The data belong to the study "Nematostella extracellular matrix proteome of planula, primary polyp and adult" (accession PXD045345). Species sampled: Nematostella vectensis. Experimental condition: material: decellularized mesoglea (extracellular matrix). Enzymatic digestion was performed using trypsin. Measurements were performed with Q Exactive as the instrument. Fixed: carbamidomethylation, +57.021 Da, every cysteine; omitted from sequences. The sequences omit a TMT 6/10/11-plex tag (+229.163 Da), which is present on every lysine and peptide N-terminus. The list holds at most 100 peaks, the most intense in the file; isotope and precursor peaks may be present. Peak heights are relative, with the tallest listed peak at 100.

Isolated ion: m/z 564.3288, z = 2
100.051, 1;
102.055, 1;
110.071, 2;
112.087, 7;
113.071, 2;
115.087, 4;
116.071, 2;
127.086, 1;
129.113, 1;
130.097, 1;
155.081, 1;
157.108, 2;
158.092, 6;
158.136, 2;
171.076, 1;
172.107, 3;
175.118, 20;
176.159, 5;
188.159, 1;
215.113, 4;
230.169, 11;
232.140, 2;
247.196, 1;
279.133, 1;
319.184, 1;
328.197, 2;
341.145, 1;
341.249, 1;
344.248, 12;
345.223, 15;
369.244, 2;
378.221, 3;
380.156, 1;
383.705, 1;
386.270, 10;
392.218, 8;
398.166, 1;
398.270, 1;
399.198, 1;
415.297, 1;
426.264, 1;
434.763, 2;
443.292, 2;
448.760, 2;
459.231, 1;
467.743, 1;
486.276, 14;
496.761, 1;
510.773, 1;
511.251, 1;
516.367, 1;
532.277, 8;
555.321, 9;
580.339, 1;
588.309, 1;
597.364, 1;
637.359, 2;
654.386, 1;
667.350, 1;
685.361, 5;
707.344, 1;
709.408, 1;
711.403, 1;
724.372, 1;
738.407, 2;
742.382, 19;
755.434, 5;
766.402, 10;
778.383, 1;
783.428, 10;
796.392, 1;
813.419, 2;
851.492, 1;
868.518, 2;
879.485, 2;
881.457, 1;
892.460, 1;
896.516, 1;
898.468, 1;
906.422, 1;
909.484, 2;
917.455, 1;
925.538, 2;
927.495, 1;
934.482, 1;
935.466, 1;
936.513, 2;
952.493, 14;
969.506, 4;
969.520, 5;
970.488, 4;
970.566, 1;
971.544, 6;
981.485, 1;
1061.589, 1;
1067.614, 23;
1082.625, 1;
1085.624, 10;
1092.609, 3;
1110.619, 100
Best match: RGPGGEIGR
How sure: 99%
Chemical formula: C44[13C]4H83N16[15N]O14
Precursor error: +1.8 ppm
Intensity explained: 39%
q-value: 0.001
Source protein: Uncharacterized protein (NEMVEDRAFT_v1g204742, A7S046)
Location: 921-929
Species: Nematostella vectensis
Cleavage: one end was not made by the enzyme
Order not fixed by the main ion series: none
Assigned peaks:
175.118,y1
232.140,y2
345.223,y3
588.309,y6
685.361,y7
742.382,y8
386.270,b1
443.292,b2
597.364,b4
654.386,b5
783.428,b6
392.218,b6^2
896.516,b7
448.760,b7^2
157.108,y1-H2O
158.092,y1-NH3
215.113,y2-NH3
328.197,y3-NH3
667.350,y7-H2O
724.372,y8-H2O
426.264,b2-NH3
580.339,b4-NH3
637.359,b5-NH3
319.184,b5-NH3^2
766.402,b6-NH3
383.705,b6-NH3^2
879.485,b7-NH3
936.513,b8-NH3
415.297,a2
755.434,a6
868.518,a7
555.321,prec-H2O^2
341.145,internal-PGGE
511.251,internal-PGGEIG
102.055,immonium E
112.087,immonium R-NH3
129.113,immonium R
230.169,tag ion